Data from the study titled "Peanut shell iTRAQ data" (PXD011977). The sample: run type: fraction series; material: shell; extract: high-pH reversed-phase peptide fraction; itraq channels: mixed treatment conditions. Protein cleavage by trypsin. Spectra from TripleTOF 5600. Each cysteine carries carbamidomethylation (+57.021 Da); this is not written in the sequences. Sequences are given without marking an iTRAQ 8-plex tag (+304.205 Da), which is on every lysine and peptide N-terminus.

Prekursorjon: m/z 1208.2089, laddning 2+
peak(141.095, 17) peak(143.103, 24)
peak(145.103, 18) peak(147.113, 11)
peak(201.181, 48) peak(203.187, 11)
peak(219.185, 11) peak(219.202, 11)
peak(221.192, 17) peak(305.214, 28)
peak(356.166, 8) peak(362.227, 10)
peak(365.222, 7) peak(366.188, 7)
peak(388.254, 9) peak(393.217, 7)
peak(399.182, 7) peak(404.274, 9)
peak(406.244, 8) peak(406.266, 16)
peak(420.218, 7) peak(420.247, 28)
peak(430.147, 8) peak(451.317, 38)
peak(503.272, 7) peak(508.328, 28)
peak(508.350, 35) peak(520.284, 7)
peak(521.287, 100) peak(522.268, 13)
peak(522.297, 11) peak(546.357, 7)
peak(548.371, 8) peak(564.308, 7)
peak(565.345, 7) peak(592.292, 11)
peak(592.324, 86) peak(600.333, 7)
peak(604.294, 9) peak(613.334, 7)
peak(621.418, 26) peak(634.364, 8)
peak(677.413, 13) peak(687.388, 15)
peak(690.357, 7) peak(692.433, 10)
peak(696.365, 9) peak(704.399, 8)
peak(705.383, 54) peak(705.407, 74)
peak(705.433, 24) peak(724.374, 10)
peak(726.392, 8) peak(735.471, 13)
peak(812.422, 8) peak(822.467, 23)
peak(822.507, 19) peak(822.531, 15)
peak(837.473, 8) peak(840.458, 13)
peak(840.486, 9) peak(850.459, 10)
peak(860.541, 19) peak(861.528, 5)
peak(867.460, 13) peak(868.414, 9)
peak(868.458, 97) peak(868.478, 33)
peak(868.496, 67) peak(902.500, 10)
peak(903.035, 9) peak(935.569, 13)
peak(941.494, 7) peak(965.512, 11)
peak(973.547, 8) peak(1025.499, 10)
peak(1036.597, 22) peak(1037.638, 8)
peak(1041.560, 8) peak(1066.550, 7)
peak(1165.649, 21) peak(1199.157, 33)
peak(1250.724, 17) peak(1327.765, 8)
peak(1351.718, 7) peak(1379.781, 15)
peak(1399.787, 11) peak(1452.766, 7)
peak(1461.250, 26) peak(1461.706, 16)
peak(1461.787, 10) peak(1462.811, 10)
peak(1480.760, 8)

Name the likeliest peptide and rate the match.
1. TDAIYPATLETISNIGK - 99%

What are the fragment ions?
b2 521.29 | b3 592.32 | b4 705.41 | y1 451.32 | b5 868.48 | p-18^2+ 1199.16 | tag ion 305.21 | y3 621.42 | y5 822.51 | b1 406.27 | b4-18 687.39 | y10 1379.78 | y6 935.57 | a4 677.41 | y4 735.47 | b6 965.51 | b5-18 850.46 | b11 1480.76 | b2-18 503.27

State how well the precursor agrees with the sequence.
The mass error is +21.3 ppm, as the calculated m/z is 1208.1832.

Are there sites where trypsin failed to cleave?
No missed sites.

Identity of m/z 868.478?
m/z 868.478 = b5; the first 5 residues (TDAIY), charge 1+.

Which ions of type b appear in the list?
b1, b2, b3, b4, b5, b6 and b11.